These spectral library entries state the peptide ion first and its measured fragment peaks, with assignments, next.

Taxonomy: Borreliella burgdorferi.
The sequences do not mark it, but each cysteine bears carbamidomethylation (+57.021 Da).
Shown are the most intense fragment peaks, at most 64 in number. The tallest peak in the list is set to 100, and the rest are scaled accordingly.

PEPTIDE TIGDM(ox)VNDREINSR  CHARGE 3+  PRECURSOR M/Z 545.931
101.071 7
102.055 3 imm E
110.072 6
120.081 12
129.103 26
130.087 5
133.043 3
136.076 10
140.071 2
142.123 5
143.118 5
147.113 9
158.093 3 y1-17
175.119 10 y1
178.213 4
187.145 79 a2
215.140 6 b2
223.108 13
225.099 4
227.103 2
234.146 4
235.109 3
240.135 3
256.094 3
258.145 2
294.146 4
310.177 3
311.180 4
312.156 6
317.183 3
319.111 3
337.188 4
365.184 4
371.205 3
373.209 8
380.173 20
383.193 3
387.716 13 y6^2
472.236 3
489.279 4 y4
502.251 5 y8^2
551.786 4 y9^2
590.328 2
593.304 37 y10-64^2
618.323 3 y5
621.290 3
625.303 8 y10^2
639.814 2
644.365 2
650.819 5 y11-64^2
658.307 3
670.323 4
670.818 6
679.328 100 y12-64^2
682.818 3 y11^2
702.323 3 y12-18^2
711.328 30 y12^2
719.370 5
734.373 7
735.873 4
768.370 2
816.411 7
963.479 6
986.465 8 y8-17
Posterior probability: 99%

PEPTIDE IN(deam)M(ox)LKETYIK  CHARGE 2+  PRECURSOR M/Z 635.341
101.108 4 imm K
102.055 7 imm E
104.053 4 imm M
110.071 7
120.081 12
129.066 3
129.102 82 y1-18
130.086 32 y1-17
133.043 6
136.076 95 imm Y
147.113 100 y1
175.119 4
178.213 3
196.145 5
197.129 3
201.124 19 a2
212.103 6
213.087 5
215.140 4
218.150 5
226.156 4
228.098 4
229.119 6 b2
235.108 6
237.088 4
240.135 5
242.187 15 y2-18
244.166 18
249.160 7
260.197 79 y2
283.141 20
303.112 4
304.115 4
305.110 9
330.146 18
331.235 6
336.156 6
348.156 16 a3
358.141 55 b3-18
374.151 6
374.251 5
375.152 12
376.151 76 b3
393.251 5
407.193 4
423.261 25 y3
461.241 20 a4
489.236 18 b4
493.267 13
591.318 4
592.336 38
596.217 3
599.278 3
600.285 4
617.330 39 b5
618.317 10
623.305 6
711.245 4
732.366 13
751.404 3
782.283 9
879.433 19
993.463 11 b8-17
1042.496 14
Posterior probability: 99%

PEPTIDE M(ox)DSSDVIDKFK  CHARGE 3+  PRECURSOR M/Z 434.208
88.039 8 imm D
102.055 7
110.071 11
120.081 41 imm F
129.102 92 y1-18
130.086 29 y1-17
136.076 35
147.113 45 y1
173.129 7
175.071 9 int. SS
175.119 29
178.213 8
185.165 10
187.108 8
197.129 14
199.072 10 b2-64
201.123 11
203.067 7 int. DS
215.139 7
226.119 13
230.129 6
234.145 10
237.123 12
240.134 7
244.130 18 int. DK
263.070 21 b2
268.130 8
272.088 8
276.171 11 y2-18
282.073 7
286.104 7 b3-64
294.182 46 y2
325.698 13 y5^2
343.234 14
350.102 6 b3
373.188 7
375.232 9 y6^2
391.198 18 int. DKF
397.209 7
412.876 11 parent-64^3
414.271 7
415.111 21
422.277 24 y3
476.261 9 y8^2
488.163 41 b5-64
498.257 9
504.282 12 int. IDKF
519.294 13 y4-18
534.150 7 b5-18
535.136 6
537.304 100 y4
542.367 6
552.162 25 b5
559.238 9
569.221 8
587.232 33 b6-64
640.318 11
645.327 9
650.389 60 y5
705.430 8
749.456 10 y6
834.474 10
864.483 13 y7
951.513 6 y8
Posterior probability: 99%